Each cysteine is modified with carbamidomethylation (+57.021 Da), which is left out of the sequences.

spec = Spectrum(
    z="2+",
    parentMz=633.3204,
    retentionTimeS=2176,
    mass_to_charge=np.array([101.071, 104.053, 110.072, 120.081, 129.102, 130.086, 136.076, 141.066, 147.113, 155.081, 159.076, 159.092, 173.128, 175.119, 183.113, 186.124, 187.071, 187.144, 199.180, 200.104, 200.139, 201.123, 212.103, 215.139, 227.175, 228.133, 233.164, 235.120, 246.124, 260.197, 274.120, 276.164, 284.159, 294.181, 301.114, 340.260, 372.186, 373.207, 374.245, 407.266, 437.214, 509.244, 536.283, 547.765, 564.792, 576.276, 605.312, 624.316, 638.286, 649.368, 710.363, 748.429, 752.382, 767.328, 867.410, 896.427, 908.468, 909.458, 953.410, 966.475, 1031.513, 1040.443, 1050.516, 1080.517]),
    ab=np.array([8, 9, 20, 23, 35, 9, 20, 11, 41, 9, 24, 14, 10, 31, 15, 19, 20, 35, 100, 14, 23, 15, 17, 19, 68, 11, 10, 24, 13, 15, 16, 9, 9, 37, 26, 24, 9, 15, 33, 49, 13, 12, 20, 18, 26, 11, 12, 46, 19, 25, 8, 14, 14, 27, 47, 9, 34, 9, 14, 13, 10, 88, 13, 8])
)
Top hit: GTAQCVIVFDR (0.99)
Mods: only the fixed ones; Elemental formula: C54H88N16O17S; Calculated mass: 1264.6234 Da; Backbone bonds with an ion: 7 of 10; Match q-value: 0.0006
Fragment assignments: 624.316 [prec-H2O^2]; 908.468 [y7]; 175.119 [y1]; 649.368 [y5]; 159.076 [b2]; 120.081 [F immonium]; 536.283 [y4]; 212.103 [b3-H2O]; 748.429 [y6]; 437.214 [y3]; 141.066 [b2-H2O]; 101.071 [Q immonium]
Apparently also in the isolation window: GENVDFSELEK (2+, m/z 633.80): 147.113 [y1]; 187.071 [b2]; 301.114 [b3]; 605.312 [y5]; 752.382 [y6]; 867.410 [y7]; 966.475 [y8]; 1080.517 [y9]

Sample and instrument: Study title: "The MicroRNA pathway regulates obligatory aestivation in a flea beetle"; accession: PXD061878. Sample organism: Psylliodes chrysocephalus. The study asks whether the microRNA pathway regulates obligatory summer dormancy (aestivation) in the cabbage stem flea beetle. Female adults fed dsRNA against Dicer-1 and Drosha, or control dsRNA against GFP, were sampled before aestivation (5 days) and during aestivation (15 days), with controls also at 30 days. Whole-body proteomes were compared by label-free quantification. Experimental condition: material: whole body, adult females (pool of 4). Digestion protease: trypsin. The instrument in this experiment was Q Exactive; ions were fragmented by HCD.